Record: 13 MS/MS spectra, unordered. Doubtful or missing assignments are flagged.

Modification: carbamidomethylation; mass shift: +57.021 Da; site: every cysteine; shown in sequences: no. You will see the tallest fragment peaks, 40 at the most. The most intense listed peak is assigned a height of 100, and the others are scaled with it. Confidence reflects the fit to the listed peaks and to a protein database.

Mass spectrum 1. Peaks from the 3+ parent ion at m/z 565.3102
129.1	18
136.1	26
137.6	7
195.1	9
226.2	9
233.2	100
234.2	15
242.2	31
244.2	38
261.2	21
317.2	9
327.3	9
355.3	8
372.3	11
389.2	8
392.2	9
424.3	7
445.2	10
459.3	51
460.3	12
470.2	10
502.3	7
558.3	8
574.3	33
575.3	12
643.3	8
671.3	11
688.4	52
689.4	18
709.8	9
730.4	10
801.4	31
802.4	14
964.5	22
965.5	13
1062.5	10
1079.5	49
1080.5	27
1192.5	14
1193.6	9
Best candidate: FIAGLLDYLNN[Deamidated]SKPK
Conf.: fairly confident, 95%
Lower-ranked matches: none found
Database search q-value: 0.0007
Peak annotations:
129.1	18	y1-H2O
136.1	26	Y immonium
137.6	7	n/a
195.1	9	b4++
226.2	9	y2-H2O
233.2	100	a2
234.2	15	n/a
242.2	31	n/a
244.2	38	y2
261.2	21	b2
317.2	9	n/a
327.3	9	n/a
355.3	8	y3-NH3
372.3	11	y3
389.2	8	b4
392.2	9	y7-H2O++ or y10-H2O+++
424.3	7	n/a
445.2	10	n/a
459.3	51	y4
460.3	12	y4 isotope
470.2	10	n/a
502.3	7	b5
558.3	8	n/a
574.3	33	y5
575.3	12	y5 isotope
643.3	8	n/a
671.3	11	y6-NH3
688.4	52	y6
689.4	18	y6 isotope
709.8	9	n/a
730.4	10	b7
801.4	31	y7
802.4	14	y7 isotope
964.5	22	y8
965.5	13	y8 isotope
1062.5	10	y9-NH3
1079.5	49	y9
1080.5	27	y9 isotope
1192.5	14	y10
1193.6	9	y10 isotope

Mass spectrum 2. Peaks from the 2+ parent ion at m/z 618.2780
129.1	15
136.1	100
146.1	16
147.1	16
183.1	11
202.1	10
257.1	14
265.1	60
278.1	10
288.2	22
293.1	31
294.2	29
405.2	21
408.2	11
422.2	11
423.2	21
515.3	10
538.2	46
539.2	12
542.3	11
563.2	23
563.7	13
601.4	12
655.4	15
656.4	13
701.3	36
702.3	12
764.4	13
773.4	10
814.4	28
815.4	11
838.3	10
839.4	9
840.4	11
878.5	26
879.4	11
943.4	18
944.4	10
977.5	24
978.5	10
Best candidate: YEELYN[Deamidated]EFK
Conf.: confident, 99%
Lower-ranked matches: none found
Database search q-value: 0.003
Peak annotations:
129.1	15	y1-H2O
136.1	100	n/a
146.1	16	n/a
147.1	16	y1
183.1	11	n/a
202.1	10	n/a
257.1	14	n/a
265.1	60	a2
278.1	10	n/a
288.2	22	n/a
293.1	31	b2
294.2	29	y2
405.2	21	y3-H2O
408.2	11	n/a
422.2	11	b3
423.2	21	y3
515.3	10	n/a
538.2	46	y4
539.2	12	y4 isotope
542.3	11	n/a
563.2	23	n/a
563.7	13	n/a
601.4	12	n/a
655.4	15	n/a
656.4	13	n/a
701.3	36	y5
702.3	12	y5 isotope
764.4	13	n/a
773.4	10	n/a
814.4	28	y6
815.4	11	y6 isotope
838.3	10	n/a
839.4	9	n/a
840.4	11	n/a
878.5	26	n/a
879.4	11	n/a
943.4	18	y7
944.4	10	y7 isotope
977.5	24	n/a
978.5	10	n/a

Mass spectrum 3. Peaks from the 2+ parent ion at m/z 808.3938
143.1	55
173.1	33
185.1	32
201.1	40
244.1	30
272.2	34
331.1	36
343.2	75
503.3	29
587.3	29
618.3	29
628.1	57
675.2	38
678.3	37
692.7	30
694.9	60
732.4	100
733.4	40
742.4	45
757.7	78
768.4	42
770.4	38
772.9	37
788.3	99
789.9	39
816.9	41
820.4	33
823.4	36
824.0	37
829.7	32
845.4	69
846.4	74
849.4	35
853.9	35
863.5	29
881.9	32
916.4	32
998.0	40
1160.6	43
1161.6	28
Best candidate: AAEAIDEALGGN[Deamidated]GDALK
Conf.: confident, 98%
Lower-ranked matches: none found
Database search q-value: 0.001
Peak annotations:
143.1	55	b2
173.1	33	n/a
185.1	32	n/a
201.1	40	n/a
244.1	30	a3
272.2	34	b3
331.1	36	n/a
343.2	75	b4
503.3	29	y5
587.3	29	n/a
618.3	29	y6
628.1	57	n/a
675.2	38	n/a
678.3	37	n/a
692.7	30	n/a
694.9	60	n/a
732.4	100	y8
733.4	40	y8 isotope
742.4	45	n/a
757.7	78	n/a
768.4	42	n/a
770.4	38	n/a
772.9	37	y16++
788.3	99	n/a
789.9	39	n/a
816.9	41	n/a
820.4	33	n/a
823.4	36	n/a
824.0	37	n/a
829.7	32	n/a
845.4	69	y9
846.4	74	n/a
849.4	35	n/a
853.9	35	n/a
863.5	29	n/a
881.9	32	n/a
916.4	32	y10
998.0	40	n/a
1160.6	43	y12
1161.6	28	y12 isotope

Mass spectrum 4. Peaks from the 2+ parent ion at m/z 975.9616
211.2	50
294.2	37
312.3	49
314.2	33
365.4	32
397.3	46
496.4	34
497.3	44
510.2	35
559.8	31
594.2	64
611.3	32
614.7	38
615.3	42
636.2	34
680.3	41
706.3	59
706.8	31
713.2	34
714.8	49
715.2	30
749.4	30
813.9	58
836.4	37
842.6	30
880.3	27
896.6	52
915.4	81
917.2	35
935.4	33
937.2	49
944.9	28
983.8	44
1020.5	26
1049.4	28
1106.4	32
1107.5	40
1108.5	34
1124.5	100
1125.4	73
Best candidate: SEPLTANNPNGHTQLSVN[Deamidated]G
Conf.: tentative, 45%
Lower-ranked matches: SEPLTANNPN[Deamidated]GHTQLSVNG, doubtful, 10%; other, tentative, 45%
Peak annotations (first sequence):
211.2	50	n/a
294.2	37	n/a
312.3	49	n/a
314.2	33	b3
365.4	32	n/a
397.3	46	n/a
496.4	34	n/a
497.3	44	n/a
510.2	35	b5-H2O
559.8	31	n/a
594.2	64	n/a
611.3	32	n/a
614.7	38	n/a
615.3	42	n/a
636.2	34	n/a
680.3	41	n/a
706.3	59	n/a
706.8	31	n/a
713.2	34	b7
714.8	49	n/a
715.2	30	n/a
749.4	30	n/a
813.9	58	n/a
836.4	37	n/a
842.6	30	n/a
880.3	27	n/a
896.6	52	n/a
915.4	81	n/a
917.2	35	n/a
935.4	33	n/a
937.2	49	n/a
944.9	28	n/a
983.8	44	n/a
1020.5	26	b10-H2O
1049.4	28	n/a
1106.4	32	n/a
1107.5	40	n/a
1108.5	34	n/a
1124.5	100	y11
1125.4	73	y11 isotope

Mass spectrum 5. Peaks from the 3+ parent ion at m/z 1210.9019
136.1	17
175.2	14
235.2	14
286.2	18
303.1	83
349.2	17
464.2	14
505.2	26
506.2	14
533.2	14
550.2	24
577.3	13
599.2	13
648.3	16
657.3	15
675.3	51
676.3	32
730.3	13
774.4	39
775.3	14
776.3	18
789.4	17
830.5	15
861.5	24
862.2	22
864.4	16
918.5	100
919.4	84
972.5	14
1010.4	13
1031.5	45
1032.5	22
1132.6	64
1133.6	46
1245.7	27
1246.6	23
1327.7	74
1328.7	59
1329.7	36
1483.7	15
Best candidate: AYLGKDDM[Oxidation]VSN[Deamidated]GYTNIFSNDYLTLGSVGISDQR
Conf.: tentative, 55%
Lower-ranked matches: AYLGKDDM[Oxidation]VSNGYTNIFSN[Deamidated]DYLTLGSVGISDQR, doubtful, 10%; AYLGKDDM[Oxidation]VSNGYTN[Deamidated]IFSNDYLTLGSVGISDQR, doubtful, 10%; other, doubtful, 25%
Peak annotations (first sequence):
136.1	17	Y immonium
175.2	14	y1
235.2	14	b2
286.2	18	y2-NH3
303.1	83	y2
349.2	17	n/a
464.2	14	n/a
505.2	26	y4
506.2	14	n/a
533.2	14	b5
550.2	24	n/a
577.3	13	n/a
599.2	13	n/a
648.3	16	b6
657.3	15	y6-H2O
675.3	51	y6
676.3	32	n/a
730.3	13	n/a
774.4	39	y7
775.3	14	y7 isotope
776.3	18	n/a
789.4	17	n/a
830.5	15	n/a
861.5	24	y8
862.2	22	n/a
864.4	16	n/a
918.5	100	y9
919.4	84	n/a
972.5	14	n/a
1010.4	13	n/a
1031.5	45	y10
1032.5	22	y10 isotope
1132.6	64	y11
1133.6	46	y11 isotope
1245.7	27	y12
1246.6	23	y12 isotope
1327.7	74	n/a
1328.7	59	n/a
1329.7	36	n/a
1483.7	15	n/a

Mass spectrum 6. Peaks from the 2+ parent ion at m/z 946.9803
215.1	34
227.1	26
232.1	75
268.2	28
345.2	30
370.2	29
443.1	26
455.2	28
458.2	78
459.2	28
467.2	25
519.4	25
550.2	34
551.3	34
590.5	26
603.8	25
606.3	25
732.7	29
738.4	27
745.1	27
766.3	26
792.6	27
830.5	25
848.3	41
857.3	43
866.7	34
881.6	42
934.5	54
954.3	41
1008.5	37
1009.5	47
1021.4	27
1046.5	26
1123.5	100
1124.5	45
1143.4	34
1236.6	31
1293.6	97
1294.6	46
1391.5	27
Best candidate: ELTQQGIN[Deamidated]CQYVLIGR
Conf.: fairly confident, 95%
Lower-ranked matches: none found
Peak annotations:
215.1	34	a2
227.1	26	n/a
232.1	75	y2
268.2	28	n/a
345.2	30	y3
370.2	29	n/a
443.1	26	n/a
455.2	28	b4-NH3
458.2	78	y4
459.2	28	y4 isotope
467.2	25	n/a
519.4	25	n/a
550.2	34	n/a
551.3	34	n/a
590.5	26	n/a
603.8	25	n/a
606.3	25	n/a
732.7	29	n/a
738.4	27	n/a
745.1	27	n/a
766.3	26	n/a
792.6	27	n/a
830.5	25	y7-H2O
848.3	41	y7
857.3	43	n/a
866.7	34	n/a
881.6	42	n/a
934.5	54	n/a
954.3	41	n/a
1008.5	37	y8
1009.5	47	n/a
1021.4	27	n/a
1046.5	26	n/a
1123.5	100	y9
1124.5	45	y9 isotope
1143.4	34	n/a
1236.6	31	y10
1293.6	97	y11
1294.6	46	y11 isotope
1391.5	27	n/a

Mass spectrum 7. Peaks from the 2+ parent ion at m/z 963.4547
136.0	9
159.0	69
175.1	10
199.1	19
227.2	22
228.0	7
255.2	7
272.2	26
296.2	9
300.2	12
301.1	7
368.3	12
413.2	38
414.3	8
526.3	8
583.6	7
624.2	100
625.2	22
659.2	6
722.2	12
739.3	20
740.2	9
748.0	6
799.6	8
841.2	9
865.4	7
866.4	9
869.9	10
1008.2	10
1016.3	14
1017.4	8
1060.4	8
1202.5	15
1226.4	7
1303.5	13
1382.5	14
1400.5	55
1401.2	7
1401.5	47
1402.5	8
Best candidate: LIWIPTGENYN[Deamidated]GYNDR
Conf.: fairly confident, 90%
Lower-ranked matches: LIWIPTGENYNGYN[Deamidated]DR, doubtful, 5%
Peak annotations (first sequence):
136.0	9	Y immonium
159.0	69	W immonium
175.1	10	y1
199.1	19	a2
227.2	22	b2
228.0	7	n/a
255.2	7	n/a
272.2	26	y2-H2O
296.2	9	n/a
300.2	12	n/a
301.1	7	n/a
368.3	12	n/a
413.2	38	b3
414.3	8	b3 isotope
526.3	8	b4
583.6	7	n/a
624.2	100	y5
625.2	22	y5 isotope
659.2	6	n/a
722.2	12	y6-NH3
739.3	20	y6
740.2	9	y6 isotope
748.0	6	n/a
799.6	8	n/a
841.2	9	n/a
865.4	7	n/a
866.4	9	n/a
869.9	10	n/a
1008.2	10	n/a
1016.3	14	y8
1017.4	8	y8 isotope
1060.4	8	n/a
1202.5	15	y10
1226.4	7	n/a
1303.5	13	y11
1382.5	14	y12-H2O
1400.5	55	y12
1401.2	7	n/a
1401.5	47	n/a
1402.5	8	n/a

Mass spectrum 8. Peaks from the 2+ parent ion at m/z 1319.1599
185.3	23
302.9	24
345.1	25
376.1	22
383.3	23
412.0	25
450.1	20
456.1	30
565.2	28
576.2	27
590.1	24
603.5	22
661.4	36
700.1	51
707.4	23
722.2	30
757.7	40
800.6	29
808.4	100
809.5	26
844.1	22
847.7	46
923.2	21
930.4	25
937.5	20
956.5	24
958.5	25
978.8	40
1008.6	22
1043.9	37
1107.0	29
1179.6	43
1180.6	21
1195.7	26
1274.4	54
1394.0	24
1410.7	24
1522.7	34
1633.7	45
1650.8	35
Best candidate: LVSTQSQLEQNQTELETIQYQR with an M+1 precursor
Conf.: fairly confident, 85%
Lower-ranked matches: other, doubtful, 15%
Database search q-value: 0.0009
Peak annotations:
185.3	23	a2
302.9	24	y2
345.1	25	n/a
376.1	22	n/a
383.3	23	b4-H2O
412.0	25	n/a
450.1	20	n/a
456.1	30	n/a
565.2	28	n/a
576.2	27	y4-H2O
590.1	24	n/a
603.5	22	n/a
661.4	36	n/a
700.1	51	n/a
707.4	23	y5
722.2	30	n/a
757.7	40	n/a
800.6	29	n/a
808.4	100	y6
809.5	26	y6 isotope
844.1	22	n/a
847.7	46	n/a
923.2	21	n/a
930.4	25	n/a
937.5	20	y7
956.5	24	n/a
958.5	25	a9
978.8	40	n/a
1008.6	22	n/a
1043.9	37	n/a
1107.0	29	n/a
1179.6	43	y9
1180.6	21	y9 isotope
1195.7	26	n/a
1274.4	54	n/a
1394.0	24	n/a
1410.7	24	n/a
1522.7	34	y12
1633.7	45	y13-NH3
1650.8	35	y13

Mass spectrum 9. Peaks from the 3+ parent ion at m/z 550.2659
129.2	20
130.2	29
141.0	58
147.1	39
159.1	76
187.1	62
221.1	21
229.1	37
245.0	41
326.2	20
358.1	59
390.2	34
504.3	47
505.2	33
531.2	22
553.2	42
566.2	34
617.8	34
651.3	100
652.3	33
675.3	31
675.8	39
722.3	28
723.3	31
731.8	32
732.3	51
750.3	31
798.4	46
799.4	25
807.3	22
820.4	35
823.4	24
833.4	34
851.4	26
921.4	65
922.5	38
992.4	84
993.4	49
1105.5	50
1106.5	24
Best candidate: no reliable match

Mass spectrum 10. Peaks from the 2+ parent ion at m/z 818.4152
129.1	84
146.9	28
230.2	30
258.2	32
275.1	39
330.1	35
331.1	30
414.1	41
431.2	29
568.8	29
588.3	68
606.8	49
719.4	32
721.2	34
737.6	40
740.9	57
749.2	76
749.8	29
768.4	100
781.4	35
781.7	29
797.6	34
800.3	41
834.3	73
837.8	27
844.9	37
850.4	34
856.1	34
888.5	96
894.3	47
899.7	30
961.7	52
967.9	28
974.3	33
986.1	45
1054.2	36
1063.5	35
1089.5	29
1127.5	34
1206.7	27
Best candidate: TKDSN[Deamidated]GTLVMEALQK
Conf.: leaning, 80%
Lower-ranked matches: other, doubtful, 20%
Peak annotations:
129.1	84	y1-H2O
146.9	28	y1
230.2	30	b2
258.2	32	n/a
275.1	39	y2
330.1	35	n/a
331.1	30	n/a
414.1	41	n/a
431.2	29	n/a
568.8	29	n/a
588.3	68	y5
606.8	49	n/a
719.4	32	y6
721.2	34	n/a
737.6	40	n/a
740.9	57	n/a
749.2	76	n/a
749.8	29	n/a
768.4	100	n/a
781.4	35	n/a
781.7	29	n/a
797.6	34	n/a
800.3	41	n/a
834.3	73	n/a
837.8	27	n/a
844.9	37	n/a
850.4	34	n/a
856.1	34	n/a
888.5	96	n/a
894.3	47	n/a
899.7	30	n/a
961.7	52	n/a
967.9	28	n/a
974.3	33	n/a
986.1	45	n/a
1054.2	36	n/a
1063.5	35	n/a
1089.5	29	y10
1127.5	34	n/a
1206.7	27	n/a

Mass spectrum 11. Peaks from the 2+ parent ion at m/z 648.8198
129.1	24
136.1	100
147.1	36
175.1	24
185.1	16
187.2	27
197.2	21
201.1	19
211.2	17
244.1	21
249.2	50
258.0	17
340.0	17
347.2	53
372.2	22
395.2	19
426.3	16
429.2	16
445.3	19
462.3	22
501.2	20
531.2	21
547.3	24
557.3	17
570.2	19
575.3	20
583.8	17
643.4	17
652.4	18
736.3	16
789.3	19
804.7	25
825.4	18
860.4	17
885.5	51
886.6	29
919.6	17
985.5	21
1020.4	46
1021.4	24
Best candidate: YLTDNDLN[Deamidated]SLK
Conf.: confident, 98%
Lower-ranked matches: none found
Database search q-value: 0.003
Peak annotations:
129.1	24	y1-H2O
136.1	100	n/a
147.1	36	y1
175.1	24	n/a
185.1	16	n/a
187.2	27	n/a
197.2	21	n/a
201.1	19	n/a
211.2	17	n/a
244.1	21	n/a
249.2	50	a2
258.0	17	n/a
340.0	17	n/a
347.2	53	y3
372.2	22	n/a
395.2	19	n/a
426.3	16	n/a
429.2	16	n/a
445.3	19	y4-NH3
462.3	22	y4
501.2	20	n/a
531.2	21	n/a
547.3	24	n/a
557.3	17	y5-H2O
570.2	19	n/a
575.3	20	y5
583.8	17	n/a
643.4	17	n/a
652.4	18	n/a
736.3	16	n/a
789.3	19	n/a
804.7	25	n/a
825.4	18	n/a
860.4	17	n/a
885.5	51	n/a
886.6	29	n/a
919.6	17	n/a
985.5	21	n/a
1020.4	46	y9
1021.4	24	y9 isotope

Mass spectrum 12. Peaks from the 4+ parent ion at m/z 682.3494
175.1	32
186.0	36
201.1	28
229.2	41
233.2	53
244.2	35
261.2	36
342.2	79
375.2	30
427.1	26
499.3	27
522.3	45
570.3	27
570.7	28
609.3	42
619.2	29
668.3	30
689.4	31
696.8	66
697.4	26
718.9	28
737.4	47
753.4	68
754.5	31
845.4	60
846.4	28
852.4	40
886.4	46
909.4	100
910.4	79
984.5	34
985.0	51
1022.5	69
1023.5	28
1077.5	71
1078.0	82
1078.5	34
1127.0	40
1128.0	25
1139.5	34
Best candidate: IFNVVGEPVDELGPVGTEDKSPIHR, carrying a sodium ion in place of a proton (+21.982 Da) at an undetermined site
Conf.: fairly confident, 90%
Lower-ranked matches: none found
Peak annotations:
175.1	32	y1
186.0	36	n/a
201.1	28	n/a
229.2	41	n/a
233.2	53	a2
244.2	35	n/a
261.2	36	b2
342.2	79	n/a
375.2	30	b3
427.1	26	y7++
499.3	27	n/a
522.3	45	y4
570.3	27	n/a
570.7	28	y10++
609.3	42	y5
619.2	29	n/a
668.3	30	n/a
689.4	31	n/a
696.8	66	n/a
697.4	26	y13++
718.9	28	y20+++
737.4	47	y6
753.4	68	y14++
754.5	31	n/a
845.4	60	n/a
846.4	28	n/a
852.4	40	y7
886.4	46	y16++
909.4	100	n/a
910.4	79	n/a
984.5	34	n/a
985.0	51	y18++
1022.5	69	n/a
1023.5	28	n/a
1077.5	71	n/a
1078.0	82	y20++
1078.5	34	n/a
1127.0	40	y21++
1128.0	25	n/a
1139.5	34	y10

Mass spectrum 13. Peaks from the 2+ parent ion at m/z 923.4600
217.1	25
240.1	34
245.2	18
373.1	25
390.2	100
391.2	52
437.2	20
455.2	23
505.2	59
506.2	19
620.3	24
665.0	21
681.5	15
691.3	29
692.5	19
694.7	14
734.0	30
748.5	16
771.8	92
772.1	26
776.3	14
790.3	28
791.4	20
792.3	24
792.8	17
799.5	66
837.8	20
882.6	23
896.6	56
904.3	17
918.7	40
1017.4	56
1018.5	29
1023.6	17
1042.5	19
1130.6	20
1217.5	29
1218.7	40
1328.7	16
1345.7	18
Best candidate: MIQQQSLLNVADN[Deamidated]SGAR
Conf.: confident, 98%
Lower-ranked matches: none found
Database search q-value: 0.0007
Peak annotations:
217.1	25	a2
240.1	34	n/a
245.2	18	b2
373.1	25	b3 or y4-NH3
390.2	100	y4
391.2	52	n/a
437.2	20	n/a
455.2	23	n/a
505.2	59	y5
506.2	19	y5 isotope
620.3	24	y6
665.0	21	n/a
681.5	15	n/a
691.3	29	y7
692.5	19	n/a
694.7	14	n/a
734.0	30	n/a
748.5	16	n/a
771.8	92	n/a
772.1	26	n/a
776.3	14	n/a
790.3	28	y8
791.4	20	n/a
792.3	24	n/a
792.8	17	n/a
799.5	66	n/a
837.8	20	n/a
882.6	23	n/a
896.6	56	n/a
904.3	17	y9
918.7	40	n/a
1017.4	56	y10
1018.5	29	y10 isotope
1023.6	17	n/a
1042.5	19	n/a
1130.6	20	y11
1217.5	29	y12
1218.7	40	n/a
1328.7	16	y13-NH3
1345.7	18	y13

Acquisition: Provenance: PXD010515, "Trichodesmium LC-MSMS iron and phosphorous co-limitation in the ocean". Material from Trichodesmium erythraeum IMS101 was analysed. Recorded for this sample: strain: IMS101. The protease here was trypsin. The data come from Orbitrap Fusion. Expect fragment mass errors of up to 0.5 m/z.